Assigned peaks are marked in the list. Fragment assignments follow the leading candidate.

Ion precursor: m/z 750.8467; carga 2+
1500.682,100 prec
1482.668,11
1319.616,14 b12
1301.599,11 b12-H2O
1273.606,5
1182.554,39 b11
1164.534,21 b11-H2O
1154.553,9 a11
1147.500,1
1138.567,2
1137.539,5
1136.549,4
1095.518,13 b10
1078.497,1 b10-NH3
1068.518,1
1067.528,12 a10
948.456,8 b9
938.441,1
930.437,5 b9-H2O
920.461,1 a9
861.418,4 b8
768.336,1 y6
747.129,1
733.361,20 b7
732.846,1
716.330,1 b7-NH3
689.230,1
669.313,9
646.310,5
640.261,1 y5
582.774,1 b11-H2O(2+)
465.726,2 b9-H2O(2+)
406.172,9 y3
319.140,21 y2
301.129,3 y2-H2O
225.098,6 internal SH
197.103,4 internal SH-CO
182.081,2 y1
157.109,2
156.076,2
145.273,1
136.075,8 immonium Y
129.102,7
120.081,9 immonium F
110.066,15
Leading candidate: RIFSGGDQSFSHY 0.99
Mods: none | Calculated monoisotopic mass: 1499.6793 Da | Error: -0.3 ppm | Backbone bonds with an ion: 6 of 12 | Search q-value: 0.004

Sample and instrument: The sample was taken from Homo sapiens. Sample details: extract: MHC class I immunoprecipitated peptides. Digestion enzyme: none used. Measured on orbitrap.